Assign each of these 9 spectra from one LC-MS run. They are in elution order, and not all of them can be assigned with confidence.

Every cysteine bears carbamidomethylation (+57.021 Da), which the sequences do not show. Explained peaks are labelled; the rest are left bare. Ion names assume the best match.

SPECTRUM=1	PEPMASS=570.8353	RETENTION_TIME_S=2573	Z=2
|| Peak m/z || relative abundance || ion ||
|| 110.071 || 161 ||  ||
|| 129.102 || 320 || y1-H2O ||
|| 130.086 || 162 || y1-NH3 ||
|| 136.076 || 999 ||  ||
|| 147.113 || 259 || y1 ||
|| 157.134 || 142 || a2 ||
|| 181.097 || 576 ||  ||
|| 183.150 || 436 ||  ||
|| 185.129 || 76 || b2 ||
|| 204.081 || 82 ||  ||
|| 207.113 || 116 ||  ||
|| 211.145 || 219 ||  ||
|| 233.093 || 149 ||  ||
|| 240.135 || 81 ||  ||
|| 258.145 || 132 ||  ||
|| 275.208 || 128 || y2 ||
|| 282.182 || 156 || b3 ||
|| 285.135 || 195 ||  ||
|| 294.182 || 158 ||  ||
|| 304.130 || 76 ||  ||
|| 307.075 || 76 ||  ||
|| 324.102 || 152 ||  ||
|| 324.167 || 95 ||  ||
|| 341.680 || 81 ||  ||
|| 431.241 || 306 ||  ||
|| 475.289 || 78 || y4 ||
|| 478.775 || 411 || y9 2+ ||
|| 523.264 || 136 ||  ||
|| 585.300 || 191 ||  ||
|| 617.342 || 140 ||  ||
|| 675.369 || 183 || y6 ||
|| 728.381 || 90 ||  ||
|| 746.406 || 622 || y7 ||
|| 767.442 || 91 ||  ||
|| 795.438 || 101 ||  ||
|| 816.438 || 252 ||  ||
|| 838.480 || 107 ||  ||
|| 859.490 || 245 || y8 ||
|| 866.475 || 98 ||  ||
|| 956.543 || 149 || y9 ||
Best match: LAPLAAEAEKK [99%]
Bond coverage: 7 of 10

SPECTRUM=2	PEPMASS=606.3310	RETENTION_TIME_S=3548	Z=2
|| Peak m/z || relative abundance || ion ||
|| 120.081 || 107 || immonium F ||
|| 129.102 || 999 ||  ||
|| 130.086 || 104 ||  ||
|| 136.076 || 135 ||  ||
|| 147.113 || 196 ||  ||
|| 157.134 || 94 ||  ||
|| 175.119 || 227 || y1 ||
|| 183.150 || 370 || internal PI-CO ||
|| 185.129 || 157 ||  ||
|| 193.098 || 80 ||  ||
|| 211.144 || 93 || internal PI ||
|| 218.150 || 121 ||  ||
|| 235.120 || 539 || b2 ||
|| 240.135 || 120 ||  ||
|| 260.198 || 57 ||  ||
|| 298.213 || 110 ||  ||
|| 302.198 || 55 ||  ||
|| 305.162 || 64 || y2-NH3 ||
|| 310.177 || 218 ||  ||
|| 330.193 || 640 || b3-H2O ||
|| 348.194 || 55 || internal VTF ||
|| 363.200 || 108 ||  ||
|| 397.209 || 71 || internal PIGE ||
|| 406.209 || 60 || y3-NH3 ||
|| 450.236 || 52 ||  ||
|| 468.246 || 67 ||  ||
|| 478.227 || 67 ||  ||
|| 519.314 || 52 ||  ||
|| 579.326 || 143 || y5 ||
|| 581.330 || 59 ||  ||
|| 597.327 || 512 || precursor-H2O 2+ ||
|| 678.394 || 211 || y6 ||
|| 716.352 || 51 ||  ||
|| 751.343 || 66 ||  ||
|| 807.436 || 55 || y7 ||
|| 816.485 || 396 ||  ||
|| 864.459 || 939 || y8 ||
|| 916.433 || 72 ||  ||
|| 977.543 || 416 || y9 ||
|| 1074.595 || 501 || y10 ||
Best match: HPIGEVGVTFR [99%]
Bond coverage: 7 of 10

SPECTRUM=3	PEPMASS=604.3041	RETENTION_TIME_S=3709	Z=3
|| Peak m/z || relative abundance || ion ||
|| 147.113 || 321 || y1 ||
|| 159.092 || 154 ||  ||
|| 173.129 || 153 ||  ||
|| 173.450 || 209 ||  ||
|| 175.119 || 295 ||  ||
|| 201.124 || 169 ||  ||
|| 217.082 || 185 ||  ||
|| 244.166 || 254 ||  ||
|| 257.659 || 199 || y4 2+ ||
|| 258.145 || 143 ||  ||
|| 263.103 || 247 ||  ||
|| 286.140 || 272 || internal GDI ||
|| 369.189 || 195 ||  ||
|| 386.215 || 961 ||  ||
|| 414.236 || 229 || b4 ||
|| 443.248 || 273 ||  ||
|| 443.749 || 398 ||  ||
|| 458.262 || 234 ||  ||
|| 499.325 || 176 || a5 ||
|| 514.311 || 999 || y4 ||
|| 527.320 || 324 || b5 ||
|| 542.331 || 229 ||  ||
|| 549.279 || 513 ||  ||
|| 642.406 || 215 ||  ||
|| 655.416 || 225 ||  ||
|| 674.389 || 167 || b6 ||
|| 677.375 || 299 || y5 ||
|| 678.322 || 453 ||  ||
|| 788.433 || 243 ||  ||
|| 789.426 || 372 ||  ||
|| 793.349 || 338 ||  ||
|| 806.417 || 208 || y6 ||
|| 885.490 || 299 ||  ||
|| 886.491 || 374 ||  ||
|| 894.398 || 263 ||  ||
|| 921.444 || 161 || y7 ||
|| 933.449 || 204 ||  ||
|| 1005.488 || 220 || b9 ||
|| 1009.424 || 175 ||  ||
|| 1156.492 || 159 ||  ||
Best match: KGDIIFDTDEYPNRK [99%]
Bond coverage: 8 of 14

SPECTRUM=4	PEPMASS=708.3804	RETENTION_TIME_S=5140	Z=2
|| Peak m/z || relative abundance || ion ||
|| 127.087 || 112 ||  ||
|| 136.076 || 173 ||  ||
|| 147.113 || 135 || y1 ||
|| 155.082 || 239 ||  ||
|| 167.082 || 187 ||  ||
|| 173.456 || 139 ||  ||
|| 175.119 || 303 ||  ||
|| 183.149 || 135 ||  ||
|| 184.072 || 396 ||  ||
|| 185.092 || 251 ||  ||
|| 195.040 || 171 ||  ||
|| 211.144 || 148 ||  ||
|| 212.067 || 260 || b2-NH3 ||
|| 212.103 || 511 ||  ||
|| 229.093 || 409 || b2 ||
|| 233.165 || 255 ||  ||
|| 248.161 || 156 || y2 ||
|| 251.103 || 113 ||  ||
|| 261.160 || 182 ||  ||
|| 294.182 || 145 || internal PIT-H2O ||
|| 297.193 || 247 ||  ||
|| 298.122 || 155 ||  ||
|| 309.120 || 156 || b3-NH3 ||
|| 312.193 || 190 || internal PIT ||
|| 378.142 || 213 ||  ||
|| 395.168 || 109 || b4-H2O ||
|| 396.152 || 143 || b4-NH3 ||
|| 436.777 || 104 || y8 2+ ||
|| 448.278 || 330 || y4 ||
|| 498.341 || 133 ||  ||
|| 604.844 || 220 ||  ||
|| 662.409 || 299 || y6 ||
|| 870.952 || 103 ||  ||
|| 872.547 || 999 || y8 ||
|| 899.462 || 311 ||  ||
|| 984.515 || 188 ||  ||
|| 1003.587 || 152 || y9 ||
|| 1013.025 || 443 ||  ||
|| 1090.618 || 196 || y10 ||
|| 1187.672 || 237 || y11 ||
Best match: NNPSMPITISLTK [99%]
Bond coverage: 8 of 12

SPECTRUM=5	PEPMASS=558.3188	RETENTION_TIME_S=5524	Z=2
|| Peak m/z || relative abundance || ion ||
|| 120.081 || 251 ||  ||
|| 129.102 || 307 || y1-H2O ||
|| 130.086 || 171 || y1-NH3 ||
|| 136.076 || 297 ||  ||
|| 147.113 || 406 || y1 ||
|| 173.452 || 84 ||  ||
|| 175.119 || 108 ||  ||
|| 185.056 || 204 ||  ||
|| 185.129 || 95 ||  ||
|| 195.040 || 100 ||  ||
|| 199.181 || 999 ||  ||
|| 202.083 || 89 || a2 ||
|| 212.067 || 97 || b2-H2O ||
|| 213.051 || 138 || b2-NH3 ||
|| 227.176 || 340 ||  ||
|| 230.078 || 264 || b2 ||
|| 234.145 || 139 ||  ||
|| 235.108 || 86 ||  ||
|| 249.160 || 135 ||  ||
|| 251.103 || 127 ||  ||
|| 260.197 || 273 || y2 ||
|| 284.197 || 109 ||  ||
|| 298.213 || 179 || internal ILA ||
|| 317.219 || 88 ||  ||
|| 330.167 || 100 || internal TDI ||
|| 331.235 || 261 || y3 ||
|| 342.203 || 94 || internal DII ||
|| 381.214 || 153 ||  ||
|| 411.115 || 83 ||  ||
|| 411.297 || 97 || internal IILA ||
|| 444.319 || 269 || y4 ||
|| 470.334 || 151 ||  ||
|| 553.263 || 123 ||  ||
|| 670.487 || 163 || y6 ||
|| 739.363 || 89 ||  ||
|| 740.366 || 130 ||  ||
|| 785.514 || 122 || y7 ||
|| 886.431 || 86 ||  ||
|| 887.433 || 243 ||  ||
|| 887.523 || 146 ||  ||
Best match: DNTDIILALK [99%]
Bond coverage: 7 of 9
Likely also present: IIFSVGDFSK, 2+, precursor 556.80. Ions: b2 227.176, y2 234.145, y3 381.214, y5 553.263, y7 739.363, y8 886.431

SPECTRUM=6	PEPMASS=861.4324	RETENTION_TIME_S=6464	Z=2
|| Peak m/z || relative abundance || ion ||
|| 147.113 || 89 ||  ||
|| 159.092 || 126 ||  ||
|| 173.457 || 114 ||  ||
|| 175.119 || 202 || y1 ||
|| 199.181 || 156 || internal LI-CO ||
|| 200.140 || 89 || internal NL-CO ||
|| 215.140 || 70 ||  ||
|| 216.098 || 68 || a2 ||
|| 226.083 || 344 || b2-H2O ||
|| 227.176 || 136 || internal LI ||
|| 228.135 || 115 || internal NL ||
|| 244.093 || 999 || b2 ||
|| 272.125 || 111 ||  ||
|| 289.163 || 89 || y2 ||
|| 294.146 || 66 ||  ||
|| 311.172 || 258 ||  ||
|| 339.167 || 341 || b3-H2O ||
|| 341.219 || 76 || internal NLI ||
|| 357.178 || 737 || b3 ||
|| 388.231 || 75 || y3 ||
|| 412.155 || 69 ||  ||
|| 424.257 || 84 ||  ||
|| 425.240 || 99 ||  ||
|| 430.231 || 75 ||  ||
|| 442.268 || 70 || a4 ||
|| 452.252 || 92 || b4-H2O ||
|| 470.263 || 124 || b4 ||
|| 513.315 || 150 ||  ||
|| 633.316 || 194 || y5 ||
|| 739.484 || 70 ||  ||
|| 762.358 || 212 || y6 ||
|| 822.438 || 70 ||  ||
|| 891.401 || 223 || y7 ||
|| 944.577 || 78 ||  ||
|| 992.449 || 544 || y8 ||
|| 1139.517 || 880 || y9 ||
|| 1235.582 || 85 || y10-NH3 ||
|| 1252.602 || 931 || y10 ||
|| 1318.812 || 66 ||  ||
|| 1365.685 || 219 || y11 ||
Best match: ENLILFTEENMVNR [99%]
Bond coverage: 11 of 13

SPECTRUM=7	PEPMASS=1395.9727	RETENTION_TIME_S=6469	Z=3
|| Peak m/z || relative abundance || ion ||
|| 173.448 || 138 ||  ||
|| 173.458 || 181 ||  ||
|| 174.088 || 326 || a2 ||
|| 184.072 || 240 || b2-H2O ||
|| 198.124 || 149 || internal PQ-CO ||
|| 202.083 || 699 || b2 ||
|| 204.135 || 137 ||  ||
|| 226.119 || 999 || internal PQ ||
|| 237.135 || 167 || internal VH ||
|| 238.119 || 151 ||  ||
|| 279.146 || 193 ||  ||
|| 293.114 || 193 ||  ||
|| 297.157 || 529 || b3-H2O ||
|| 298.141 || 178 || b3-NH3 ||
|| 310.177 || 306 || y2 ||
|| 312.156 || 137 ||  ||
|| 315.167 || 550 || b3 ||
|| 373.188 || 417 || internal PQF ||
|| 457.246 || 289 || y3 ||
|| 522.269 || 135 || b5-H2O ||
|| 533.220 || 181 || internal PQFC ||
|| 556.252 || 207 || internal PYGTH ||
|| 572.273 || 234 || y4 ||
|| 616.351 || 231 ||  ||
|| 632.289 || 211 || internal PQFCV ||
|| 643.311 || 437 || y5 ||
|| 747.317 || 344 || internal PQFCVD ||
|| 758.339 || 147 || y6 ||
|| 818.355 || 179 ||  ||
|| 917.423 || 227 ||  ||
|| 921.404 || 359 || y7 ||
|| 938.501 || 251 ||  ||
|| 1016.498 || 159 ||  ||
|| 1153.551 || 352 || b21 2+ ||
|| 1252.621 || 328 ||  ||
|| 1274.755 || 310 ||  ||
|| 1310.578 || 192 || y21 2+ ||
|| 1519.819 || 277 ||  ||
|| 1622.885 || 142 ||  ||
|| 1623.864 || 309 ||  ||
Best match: NSIPQFCVDAVVHVPYGTHPSQLYNYYDYDADFYK [90%]
Bond coverage: 10 of 34

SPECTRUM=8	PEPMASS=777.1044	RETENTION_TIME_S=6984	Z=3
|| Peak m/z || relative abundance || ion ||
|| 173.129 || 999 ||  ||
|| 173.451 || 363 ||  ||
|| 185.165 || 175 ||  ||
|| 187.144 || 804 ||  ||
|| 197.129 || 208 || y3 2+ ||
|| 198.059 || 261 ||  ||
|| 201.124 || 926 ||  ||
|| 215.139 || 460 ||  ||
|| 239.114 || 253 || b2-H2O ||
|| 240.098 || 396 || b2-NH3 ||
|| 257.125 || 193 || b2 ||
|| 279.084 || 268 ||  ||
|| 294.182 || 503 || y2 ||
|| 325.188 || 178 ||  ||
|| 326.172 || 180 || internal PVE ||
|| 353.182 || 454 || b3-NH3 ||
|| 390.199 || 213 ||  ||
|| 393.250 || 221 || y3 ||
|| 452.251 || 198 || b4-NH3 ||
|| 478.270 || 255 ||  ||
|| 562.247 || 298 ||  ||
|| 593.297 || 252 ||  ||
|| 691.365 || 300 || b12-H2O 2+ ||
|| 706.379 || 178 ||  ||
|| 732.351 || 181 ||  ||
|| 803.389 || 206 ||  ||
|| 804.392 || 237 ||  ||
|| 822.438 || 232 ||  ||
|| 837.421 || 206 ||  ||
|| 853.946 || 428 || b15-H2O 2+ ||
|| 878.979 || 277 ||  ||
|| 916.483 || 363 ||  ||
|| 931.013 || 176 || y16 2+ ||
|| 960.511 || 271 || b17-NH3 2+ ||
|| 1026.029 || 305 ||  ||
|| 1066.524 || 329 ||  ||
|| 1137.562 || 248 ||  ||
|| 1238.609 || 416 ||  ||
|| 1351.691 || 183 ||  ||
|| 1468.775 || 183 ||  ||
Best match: QQLVAVVDRFENPVEIVVFK [60%]; alternatively something else [40%]
Likely also present: TVITATQMLDSMIK, 2+, precursor 776.41. Ions: b2 201.124, y4 478.270, y5 593.297, y6 706.379, y7 837.421, y9 1066.524, y10 1137.562, y11 1238.609, y12 1351.691

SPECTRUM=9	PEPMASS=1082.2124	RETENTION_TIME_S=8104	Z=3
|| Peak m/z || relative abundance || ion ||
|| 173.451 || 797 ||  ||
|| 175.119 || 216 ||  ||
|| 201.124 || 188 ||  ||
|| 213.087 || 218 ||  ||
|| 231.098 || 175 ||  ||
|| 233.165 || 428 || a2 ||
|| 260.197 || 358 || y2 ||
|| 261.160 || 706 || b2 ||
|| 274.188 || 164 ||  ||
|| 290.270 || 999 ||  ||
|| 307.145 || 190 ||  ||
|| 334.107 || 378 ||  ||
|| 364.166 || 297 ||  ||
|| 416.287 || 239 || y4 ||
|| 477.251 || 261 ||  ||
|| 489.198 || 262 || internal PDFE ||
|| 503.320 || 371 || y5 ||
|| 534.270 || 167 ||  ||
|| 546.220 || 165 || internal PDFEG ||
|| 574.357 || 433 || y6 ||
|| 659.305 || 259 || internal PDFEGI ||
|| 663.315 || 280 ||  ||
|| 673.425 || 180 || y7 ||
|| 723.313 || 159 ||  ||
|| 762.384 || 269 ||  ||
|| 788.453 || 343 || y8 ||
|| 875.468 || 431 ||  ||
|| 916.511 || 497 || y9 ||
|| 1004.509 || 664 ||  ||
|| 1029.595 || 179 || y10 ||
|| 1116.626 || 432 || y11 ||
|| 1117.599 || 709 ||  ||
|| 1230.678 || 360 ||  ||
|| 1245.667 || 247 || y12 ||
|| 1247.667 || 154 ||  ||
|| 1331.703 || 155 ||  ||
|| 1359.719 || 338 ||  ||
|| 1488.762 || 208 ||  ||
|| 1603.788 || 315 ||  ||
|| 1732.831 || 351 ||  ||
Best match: FLISFPDFEGITTTAETEESIQDVASGVIK [90%]
Bond coverage: 11 of 29

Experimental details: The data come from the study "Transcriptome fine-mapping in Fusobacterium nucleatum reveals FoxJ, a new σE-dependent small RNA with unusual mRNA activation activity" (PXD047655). Source species: Fusobacterium nucleatum subsp. nucleatum ATCC 23726. Experimental condition: strain: ATCC 23726; material: cells; genome: NZ_CP028109.1. Proteins were digested with trypsin. Instrument: Orbitrap Fusion; fragmentation: HCD.